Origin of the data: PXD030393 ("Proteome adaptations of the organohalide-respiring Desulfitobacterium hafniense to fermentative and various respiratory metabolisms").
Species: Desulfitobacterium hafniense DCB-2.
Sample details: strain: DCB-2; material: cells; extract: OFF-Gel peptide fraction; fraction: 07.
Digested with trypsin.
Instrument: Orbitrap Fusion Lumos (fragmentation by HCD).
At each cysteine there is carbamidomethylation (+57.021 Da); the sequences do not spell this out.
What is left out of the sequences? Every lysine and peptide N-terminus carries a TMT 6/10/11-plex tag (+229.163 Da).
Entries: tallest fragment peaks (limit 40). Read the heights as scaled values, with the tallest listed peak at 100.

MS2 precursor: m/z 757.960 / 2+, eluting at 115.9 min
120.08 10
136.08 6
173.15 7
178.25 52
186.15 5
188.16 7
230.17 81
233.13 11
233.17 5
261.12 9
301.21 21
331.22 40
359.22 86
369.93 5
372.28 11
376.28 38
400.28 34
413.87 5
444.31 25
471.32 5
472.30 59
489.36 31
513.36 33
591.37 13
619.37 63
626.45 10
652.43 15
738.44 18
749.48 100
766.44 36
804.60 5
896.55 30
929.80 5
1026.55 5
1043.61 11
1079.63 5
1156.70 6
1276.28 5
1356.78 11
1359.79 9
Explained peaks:
* 120.08 = immonium F
* 136.08 = immonium Y
* 230.17 = whole tag
* 233.13 = int. PY-CO
* 261.12 = int. PY
* 331.22 = a1
* 359.22 = b1
* 376.28 = y1
* 444.31 = a2
* 472.30 = b2
* 489.36 = y2
* 591.37 = a3
* 619.37 = b3
* 652.43 = y3
* 738.44 = a4
* 749.48 = y4
* 766.44 = b4
* 896.55 = y5
* 1026.55 = b6
* 1043.61 = y6
* 1156.70 = y7
Best candidate: EIFFPYLK
Confidence: secure, 99%
Alternatives: none
Modified residues: only the fixed ones; Formula: C71[13C]8H117N11[15N]2O16; Monoisotopic mass: 1513.8950 Da; Explained intensity: 74%; Cleavages seen: 7 of 7; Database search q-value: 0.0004; Precursor neutral mass: 1513.905 Da; Residues whose order the peaks leave open: none